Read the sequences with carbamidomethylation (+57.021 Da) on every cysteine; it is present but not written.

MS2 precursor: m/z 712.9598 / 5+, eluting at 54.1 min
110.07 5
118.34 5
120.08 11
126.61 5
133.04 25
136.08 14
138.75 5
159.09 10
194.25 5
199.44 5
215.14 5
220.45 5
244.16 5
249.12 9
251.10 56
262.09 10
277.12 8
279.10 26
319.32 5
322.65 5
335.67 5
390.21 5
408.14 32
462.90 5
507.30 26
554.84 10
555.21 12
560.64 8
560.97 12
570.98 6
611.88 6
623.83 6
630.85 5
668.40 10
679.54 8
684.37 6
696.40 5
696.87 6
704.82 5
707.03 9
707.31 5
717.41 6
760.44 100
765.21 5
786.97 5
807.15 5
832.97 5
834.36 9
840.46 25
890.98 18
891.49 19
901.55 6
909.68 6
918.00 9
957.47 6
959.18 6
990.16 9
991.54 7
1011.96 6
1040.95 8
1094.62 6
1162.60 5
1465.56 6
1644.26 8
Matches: {"DYEFMWNPHLGYILTCPSNLGTGLRAGVHIK selected as M+1": "85%", "DYEFMWN[Deamidated]PHLGYILTCPSNLGTGLRAGVHIK": "5%"}
Formula: C162H243N43O44S2 | Calculated mass: 3558.7541 Da | Protein match: Creatine kinase B-type (CKB, P12277) | Position in protein: 268-298 | Neutral mass: 3559.763 Da (M+1 peak) | Order not shown by the fragments: D1-Y2, M5-L14, P17-S18, N19-L20, G21-K31
Fragment ions (top candidate):
110.07  imm. H
120.08  imm. F
133.04  imm. C(cam)
136.08  imm. Y
159.09  imm. W
215.14  internal LT
249.12  internal EF-CO
251.10  a2
262.09  internal TC
277.12  internal EF
279.10  b2
408.14  b3
507.30  y15³⁺
554.84  y11²⁺
555.21  b4
560.64  y16³⁺
560.97  y16³⁺ iso1
668.40  y13²⁺
760.44  y15²⁺
840.46  y16²⁺
890.98  y17²⁺
1011.96  b16-H2O²⁺

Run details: Sample species: Homo sapiens. Proteins were digested with trypsin. Fragmentation: HCD.